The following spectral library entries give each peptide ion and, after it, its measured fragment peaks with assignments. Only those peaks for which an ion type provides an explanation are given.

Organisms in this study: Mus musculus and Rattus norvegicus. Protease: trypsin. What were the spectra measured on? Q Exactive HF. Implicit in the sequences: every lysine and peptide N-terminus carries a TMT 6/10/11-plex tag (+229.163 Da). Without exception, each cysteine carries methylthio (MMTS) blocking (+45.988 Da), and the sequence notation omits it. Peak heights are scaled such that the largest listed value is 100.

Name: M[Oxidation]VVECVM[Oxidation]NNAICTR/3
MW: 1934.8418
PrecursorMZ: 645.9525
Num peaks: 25
158.091 20 y_1-NH3
175.118 31 y_1
230.169 100 whole tag
259.138 9 y_2-NH3
276.165 8 y_2
300.129 5 int. NNA
377.203 27 b_1
412.273 31 b_2-CH4SO
425.161 31 y_3
448.277 11 a_2
476.272 30 b_2
511.341 24 b_3-CH4SO
538.243 31 y_4
575.338 18 b_3
609.281 33 y_5
640.383 39 b_4-CH4SO
704.381 41 b_4
723.323 13 y_6
789.384 15 b_5-CH4SO
820.339 16 y_7-NH3
837.365 32 y_7
853.376 46 b_5
920.402 14 y_8-CH4SO
952.445 12 b_6
984.400 11 y_8
Reliability: 0.99

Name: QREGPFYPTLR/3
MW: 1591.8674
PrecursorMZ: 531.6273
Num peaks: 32
112.087 16 immonium R-NH3
120.080 33 immonium F
136.075 68 immonium Y
155.081 16 int. GP
158.092 27 y_1-NH3
171.112 11 int. PT-CO
175.118 83 y_1
181.096 14 int. PT-H2O
187.143 15 int. TL-CO
199.106 16 int. PT
215.138 8 int. TL
230.169 100 whole tag
257.667 9 b_2 2+
271.175 9 y_2-NH3
288.201 12 y_2
322.188 12 b_3 2+
350.698 9 b_4 2+
358.226 19 b_1
399.224 9 b_5 2+
469.274 5 y_4-NH3
472.758 12 b_6 2+
486.301 46 y_4
497.301 15 b_2-NH3
554.289 19 b_7 2+
626.342 16 b_3-NH3
644.332 13 b_9-H2O 2+
649.363 15 y_5
653.341 18 b_9 2+
653.842 18 b_9 2+ iso1
683.364 45 b_4-NH3
796.430 10 y_6
927.481 14 b_6-NH3
Reliability: 0.99

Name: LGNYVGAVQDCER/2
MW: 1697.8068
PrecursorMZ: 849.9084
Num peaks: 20
136.075 20 immonium Y
158.091 6 y_1-NH3
175.118 20 y_1
228.133 6 int. VQ
230.169 100 whole tag
315.257 7 a_1
335.134 5 int. GNY
343.253 28 b_1
400.274 5 b_2
453.156 33 y_3
514.316 22 b_3
649.384 17 a_4
677.376 20 b_4
776.443 17 b_5
833.469 15 b_6
841.391 7 precursor-NH3 2+
923.368 8 y_8
1003.575 7 b_8
1246.655 6 b_10
1356.557 9 y_12
Reliability: 0.99

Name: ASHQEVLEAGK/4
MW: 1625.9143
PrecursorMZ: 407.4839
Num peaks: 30
110.071 26 immonium H
188.640 3 y_1 2+
217.151 4 y_2 2+
230.112 3 int. QE-CO
230.169 57 whole tag
258.106 4 int. QE
263.151 8 b_3 2+
273.211 5 a_1
301.205 14 b_1
327.180 44 b_4 2+
357.174 3 int. QEV
360.242 8 a_2
370.227 4 b_2-H2O
376.273 56 y_1
383.188 8 b_5-NH3 2+
388.237 33 b_2
391.701 100 b_5 2+
433.294 84 y_2
441.235 67 b_6 2+
486.321 3 y_3-H2O
497.300 20 a_3
497.777 8 b_7 2+
504.331 28 y_3
507.283 5 b_3-H2O
525.295 52 b_3
562.297 6 b_8 2+
615.362 7 y_4-H2O
633.373 3 y_4
653.353 5 b_4
782.394 5 b_5
Reliability: 0.99

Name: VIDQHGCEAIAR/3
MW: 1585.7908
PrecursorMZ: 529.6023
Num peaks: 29
110.071 100 immonium H
112.086 5 immonium R-NH3
158.092 11 y_1-NH3
175.118 35 y_1
179.030 5 int. GC-CO
201.086 4 int. EA
207.024 8 int. GC
229.128 4 y_2-NH3
230.169 86 whole tag
246.154 5 y_2
279.045 7 int. CE
301.242 23 a_1
329.236 34 b_1
336.066 6 int. GCE
350.081 4 int. CEA
407.103 5 int. GCEA
411.735 5 b_5 2+
430.277 12 y_4
440.243 12 b_6 2+
442.320 17 b_2
451.700 14 y_8 2+
506.724 8 y_9-H2O 2+
507.218 9 y_9-NH3 2+
557.346 67 b_3
559.317 8 y_5
685.405 37 b_4
708.313 13 y_6
765.334 60 y_7
879.476 4 b_6
Reliability: 0.99